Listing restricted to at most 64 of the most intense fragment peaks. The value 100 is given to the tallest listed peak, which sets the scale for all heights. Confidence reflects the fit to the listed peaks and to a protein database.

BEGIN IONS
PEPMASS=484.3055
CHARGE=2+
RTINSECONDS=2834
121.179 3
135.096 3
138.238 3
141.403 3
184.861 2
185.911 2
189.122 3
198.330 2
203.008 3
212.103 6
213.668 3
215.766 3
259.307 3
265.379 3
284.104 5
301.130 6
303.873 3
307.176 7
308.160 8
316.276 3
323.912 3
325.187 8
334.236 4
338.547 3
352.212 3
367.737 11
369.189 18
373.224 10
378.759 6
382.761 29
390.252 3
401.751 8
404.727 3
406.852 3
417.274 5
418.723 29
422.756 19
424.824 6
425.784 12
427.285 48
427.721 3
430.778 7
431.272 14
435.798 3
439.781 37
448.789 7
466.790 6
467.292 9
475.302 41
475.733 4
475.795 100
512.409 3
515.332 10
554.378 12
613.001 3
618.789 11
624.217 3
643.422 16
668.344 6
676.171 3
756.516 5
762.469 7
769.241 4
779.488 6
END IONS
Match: NPLKRGLVA (very strong, 99%)
Theoretical neutral mass: 966.5974 Da; Mass error: -1.0 ppm; Matched intensity: 53%; Cleavages seen: 6 of 8; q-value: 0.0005; Protein match: RNA-binding protein 5 (RBM5, P52756); Organism: Homo sapiens; Neutral mass: 966.596 Da
Assigned peaks:
m/z 189.122: y2
m/z 212.103: b2
m/z 307.176: b3-H2O
m/z 308.160: b3-NH3
m/z 325.187: b3
m/z 378.759: y7^2+
m/z 390.252: b7^2+
m/z 427.285: y8^2+
m/z 430.778: b8-H2O^2+
m/z 431.272: b8-NH3^2+
m/z 439.781: b8^2+
m/z 475.302: parent-H2O^2+
m/z 475.795: parent-NH3^2+
m/z 515.332: y5
m/z 643.422: y6
m/z 756.516: y7
m/z 762.469: b7-NH3
m/z 779.488: b7

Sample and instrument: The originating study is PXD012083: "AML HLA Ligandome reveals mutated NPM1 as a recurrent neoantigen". The biological material was derived from Homo sapiens. Sample details: material: peripheral blood mononuclear cells; clinical group: acute myeloid leukemia; extract: HLA-bound peptides (immunoprecipitation). The peptides went into the measurement without being digested by a protease. The fragmentation method was CID.